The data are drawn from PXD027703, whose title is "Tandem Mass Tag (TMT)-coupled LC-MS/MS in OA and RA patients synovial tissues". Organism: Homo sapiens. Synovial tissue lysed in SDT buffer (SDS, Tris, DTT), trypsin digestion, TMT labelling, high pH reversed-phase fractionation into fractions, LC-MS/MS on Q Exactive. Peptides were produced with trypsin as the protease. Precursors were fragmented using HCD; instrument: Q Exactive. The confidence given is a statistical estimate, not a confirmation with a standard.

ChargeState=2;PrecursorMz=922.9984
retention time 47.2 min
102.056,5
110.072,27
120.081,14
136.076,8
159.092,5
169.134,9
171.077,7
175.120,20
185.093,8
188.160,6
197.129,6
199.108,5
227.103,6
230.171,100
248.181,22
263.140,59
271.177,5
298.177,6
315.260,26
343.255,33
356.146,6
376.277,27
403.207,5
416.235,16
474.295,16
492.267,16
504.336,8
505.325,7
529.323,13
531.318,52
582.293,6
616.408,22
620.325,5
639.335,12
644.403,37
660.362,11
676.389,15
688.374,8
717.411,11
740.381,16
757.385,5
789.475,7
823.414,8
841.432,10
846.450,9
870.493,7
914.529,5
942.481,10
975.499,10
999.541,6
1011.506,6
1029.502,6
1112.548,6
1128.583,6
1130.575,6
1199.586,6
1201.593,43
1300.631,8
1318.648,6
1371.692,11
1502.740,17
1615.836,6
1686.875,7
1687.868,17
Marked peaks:
* 175.120 = y1
* 717.411 = y6
* 846.450 = y7
* 975.499 = y8
* 1201.593 = y10
* 1371.692 = y12
* 1502.740 = y13
* 343.255 = b1
* 474.295 = b2
* 531.318 = b3
* 644.403 = b4
* 870.493 = b6
* 999.541 = b7
* 1128.583 = b8
* 271.177 = y2-17
* 315.260 = a1
* 616.408 = a4
* 356.146 = int. PEE
* 102.056 = imm(E)
* 230.171 = cleaved tag
Peptide candidates:
1. (+229.16)-IMGIPEEEQMGLLR	0.99
PTMs: a TMT 6/10/11-plex tag on the N-terminus; Calculated monoisotopic mass: 1843.9739 Da; Bond coverage: 8 of 13; Protein match: Myosin-9 (MYH9, P35579); Location: 328-341; Taxon: Homo sapiens